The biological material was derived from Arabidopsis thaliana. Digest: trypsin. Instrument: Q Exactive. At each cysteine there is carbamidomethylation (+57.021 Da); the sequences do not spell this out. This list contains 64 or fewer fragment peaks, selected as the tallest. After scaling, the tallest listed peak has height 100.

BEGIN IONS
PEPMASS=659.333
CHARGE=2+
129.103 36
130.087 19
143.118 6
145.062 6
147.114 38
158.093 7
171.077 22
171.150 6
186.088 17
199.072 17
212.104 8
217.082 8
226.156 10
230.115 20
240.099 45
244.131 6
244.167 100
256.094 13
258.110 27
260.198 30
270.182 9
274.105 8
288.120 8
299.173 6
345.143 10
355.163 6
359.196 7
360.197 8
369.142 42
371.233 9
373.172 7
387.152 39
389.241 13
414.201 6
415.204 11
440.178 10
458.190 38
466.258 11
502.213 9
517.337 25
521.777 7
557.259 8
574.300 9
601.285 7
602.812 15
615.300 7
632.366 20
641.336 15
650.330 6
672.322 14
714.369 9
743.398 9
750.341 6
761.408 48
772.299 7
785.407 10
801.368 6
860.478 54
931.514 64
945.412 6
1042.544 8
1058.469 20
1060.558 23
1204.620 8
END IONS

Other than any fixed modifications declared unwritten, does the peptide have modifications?
Yes (acetylation on the N-terminus).

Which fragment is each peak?
147.114 → y1 +K
260.198 → y2 +I
389.241 → y3 +E
517.337 → y4 +K
632.366 → y5 +D
761.408 → y6 +E
860.478 → y7 +V
931.514 → y8 +A
466.258 → y8^2+
1060.558 → y9 +E
574.300 → y10^2+ +S
1204.620 → y11 +G
602.812 → y11^2+
171.077 → b2 +(ac)-AG
258.110 → b3 +S
387.152 → b4 +E
458.190 → b5 +A
557.259 → b6 +V
1058.469 → b10
129.103 → y1-18
130.087 → y1-17
371.233 → y3-18
743.398 → y6-18
1042.544 → y9-18
521.777 → y9-18^2+
240.099 → b3-18
369.142 → b4-18
440.178 → b5-18
230.115 → a3
650.330 → p-18^2+
145.062 → internal GS
199.072 → internal SE-18
217.082 → internal SE
244.131 → internal DK
256.094 → internal GSE-18
274.105 → internal GSE
288.120 → internal SEA
345.143 → internal GSEA
355.163 → internal EDK-18
373.172 → internal EDK
502.213 → internal EDKE

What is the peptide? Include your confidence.
#1 (ac)-AGSEAVEDKEIK: high, 99%

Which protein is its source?
SNF1-related protein kinase regulatory subunit gamma-1-like (CBSCBS2, Q9CAR3), residues 2 to 13; number of other genes with the same peptide: 1.

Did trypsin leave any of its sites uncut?
No cut occurred after K9, so the count is 1.

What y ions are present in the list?
y1, y2, y3, y4, y5, y6, y7, y8, y9, y10 and y11.